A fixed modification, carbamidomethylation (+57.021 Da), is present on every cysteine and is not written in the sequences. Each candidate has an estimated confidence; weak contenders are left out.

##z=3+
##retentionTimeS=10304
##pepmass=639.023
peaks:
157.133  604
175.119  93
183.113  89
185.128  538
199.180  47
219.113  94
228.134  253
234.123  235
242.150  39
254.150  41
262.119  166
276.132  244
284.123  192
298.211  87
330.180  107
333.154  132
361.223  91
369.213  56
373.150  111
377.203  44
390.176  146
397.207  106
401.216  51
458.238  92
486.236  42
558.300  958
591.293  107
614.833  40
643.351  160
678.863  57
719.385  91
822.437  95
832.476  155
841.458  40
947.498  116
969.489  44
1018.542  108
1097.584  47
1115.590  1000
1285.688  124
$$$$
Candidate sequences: {"ALLNFAGLPADIKESVEK": "99%"}
Monoisotopic mass: 1914.0462 Da; Protein: Phosphoenolpyruvate synthase (ppsA, Q02KR1); Location: 523-540; Residues whose order the peaks leave open: A1-L2, N4-F5, E14-K18
Labelled peaks:
y5: 591.293
y6: 719.385
y7: 832.476
y8: 947.498
y9: 1018.542
y10: 1115.590
y10++: 558.300
y11++: 614.833
y12: 1285.688
y12++: 643.351
y13++: 678.863
b2: 185.128
b3: 298.211
y10-H2O: 1097.584
a2: 157.133
internal FA: 219.113
internal LN: 228.134
internal NF-CO: 234.123
internal AGL: 242.150
internal NF: 262.119
internal FAG: 276.132
internal PAD: 284.123
internal NFA: 333.154
internal NFAG: 390.176
internal LPAD: 397.207

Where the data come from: The biological material was derived from Pseudomonas aeruginosa PAO1. Conditions of this sample: material: cells; medium: M9 minimal medium; time: 16 h (mid-log phase). The protein sample was treated with trypsin for digestion. Spectrometer: Q Exactive.